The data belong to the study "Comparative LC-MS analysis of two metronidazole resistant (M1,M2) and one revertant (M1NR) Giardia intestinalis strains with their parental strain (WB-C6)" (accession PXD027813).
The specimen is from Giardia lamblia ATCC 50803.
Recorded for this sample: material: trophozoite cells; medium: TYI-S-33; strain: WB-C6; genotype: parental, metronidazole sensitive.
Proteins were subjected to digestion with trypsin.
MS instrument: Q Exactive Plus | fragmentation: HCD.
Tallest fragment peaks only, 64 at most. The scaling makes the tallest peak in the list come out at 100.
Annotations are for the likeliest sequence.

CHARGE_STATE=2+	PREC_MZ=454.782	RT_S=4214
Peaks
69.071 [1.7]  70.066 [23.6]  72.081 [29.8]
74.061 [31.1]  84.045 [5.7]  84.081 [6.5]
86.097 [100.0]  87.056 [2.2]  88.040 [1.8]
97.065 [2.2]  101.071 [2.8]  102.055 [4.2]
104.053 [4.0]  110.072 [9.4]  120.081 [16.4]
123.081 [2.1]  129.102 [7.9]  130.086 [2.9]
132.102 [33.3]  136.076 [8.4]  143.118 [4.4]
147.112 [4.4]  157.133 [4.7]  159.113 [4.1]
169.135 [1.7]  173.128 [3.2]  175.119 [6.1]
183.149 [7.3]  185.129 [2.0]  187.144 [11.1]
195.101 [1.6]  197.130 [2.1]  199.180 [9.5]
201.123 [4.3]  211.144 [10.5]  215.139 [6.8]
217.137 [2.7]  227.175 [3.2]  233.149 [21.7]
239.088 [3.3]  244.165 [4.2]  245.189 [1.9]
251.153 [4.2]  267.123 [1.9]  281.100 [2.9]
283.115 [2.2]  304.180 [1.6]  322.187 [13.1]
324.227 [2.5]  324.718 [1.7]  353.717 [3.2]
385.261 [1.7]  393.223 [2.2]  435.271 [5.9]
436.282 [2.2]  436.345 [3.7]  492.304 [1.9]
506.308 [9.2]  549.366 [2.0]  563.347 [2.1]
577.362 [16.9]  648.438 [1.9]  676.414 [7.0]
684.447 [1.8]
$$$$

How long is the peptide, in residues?
Residue count: 9.

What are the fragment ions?
ion	m/z
y1	132.102
y2	233.149
b2	185.129
b3	322.187
b4	435.271
b5	506.308
b7	676.414
y2-H2O	215.139
y7-H2O++	353.717
a2	157.133
internal-VT-CO	173.128
internal-VT	201.123
internal-HLAA	393.223
Imm-V	72.081
Imm-T	74.061
Imm-L/I	86.097
Imm-H	110.072

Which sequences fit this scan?
AIHLAAVTL
Conf.: firm

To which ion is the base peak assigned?
m/z 86.097, ion Imm-L/I, the immonium ion of leucine or isoleucine.

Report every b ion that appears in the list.
b2, b3, b4, b5 and b7.

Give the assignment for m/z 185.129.
What appears at m/z 185.129 is b2, namely the first 2 residues (AI), charge 1+.

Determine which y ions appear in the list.
y1 and y2.